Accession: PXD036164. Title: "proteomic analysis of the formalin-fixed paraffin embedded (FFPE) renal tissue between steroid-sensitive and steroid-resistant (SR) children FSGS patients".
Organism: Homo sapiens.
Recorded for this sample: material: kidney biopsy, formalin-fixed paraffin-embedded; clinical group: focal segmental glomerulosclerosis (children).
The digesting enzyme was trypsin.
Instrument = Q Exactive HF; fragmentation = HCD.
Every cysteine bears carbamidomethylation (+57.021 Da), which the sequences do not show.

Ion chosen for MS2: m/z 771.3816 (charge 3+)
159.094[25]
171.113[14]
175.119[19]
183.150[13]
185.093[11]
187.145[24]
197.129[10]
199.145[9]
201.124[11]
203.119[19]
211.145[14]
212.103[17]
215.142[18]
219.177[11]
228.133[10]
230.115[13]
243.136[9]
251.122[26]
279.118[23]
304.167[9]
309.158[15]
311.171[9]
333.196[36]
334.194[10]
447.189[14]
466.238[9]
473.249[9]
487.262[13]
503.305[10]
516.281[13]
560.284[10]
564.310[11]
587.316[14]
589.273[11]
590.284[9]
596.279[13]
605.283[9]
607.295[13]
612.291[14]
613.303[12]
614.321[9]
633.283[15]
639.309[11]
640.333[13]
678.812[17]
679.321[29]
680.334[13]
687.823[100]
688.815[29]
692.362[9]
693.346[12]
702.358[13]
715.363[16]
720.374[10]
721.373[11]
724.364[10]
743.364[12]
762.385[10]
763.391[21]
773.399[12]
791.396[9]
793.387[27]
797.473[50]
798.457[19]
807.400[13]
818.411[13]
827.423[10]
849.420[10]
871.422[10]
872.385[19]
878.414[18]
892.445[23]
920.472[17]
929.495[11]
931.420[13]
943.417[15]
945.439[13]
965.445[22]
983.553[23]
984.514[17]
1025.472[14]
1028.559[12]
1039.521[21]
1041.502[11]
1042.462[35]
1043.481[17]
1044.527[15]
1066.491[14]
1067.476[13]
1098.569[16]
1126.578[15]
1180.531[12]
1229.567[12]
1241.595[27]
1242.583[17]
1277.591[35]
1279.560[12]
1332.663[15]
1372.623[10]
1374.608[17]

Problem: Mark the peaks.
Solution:
| m/z | ion |
|---|---|
| 333.196 | y2 |
| 503.305 | y4 |
| 763.391 | y6 |
| 878.414 | y7 |
| 965.445 | y8 |
| 1066.491 | y9 |
| 1180.531 | y10 |
| 1277.591 | y11 |
| 639.309 | y11²⁺ |
| 687.823 | y12²⁺ |
| 279.118 | b2 |
| 607.295 | b5 |
| 720.374 | b6 |
| 614.321 | y5-H2O |
| 678.812 | y12-H2O²⁺ |
| 679.321 | y12-NH3²⁺ |
| 589.273 | b5-H2O |
| 702.358 | b6-H2O |
| 849.420 | b7-H2O |
| 920.472 | b8-H2O |
| 251.122 | a2 |
| 309.158 | internal-PPN |
| 159.094 | Imm-W |

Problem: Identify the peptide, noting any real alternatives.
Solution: FMVQTIFAPPNTSDMEAVWK
Confidence: high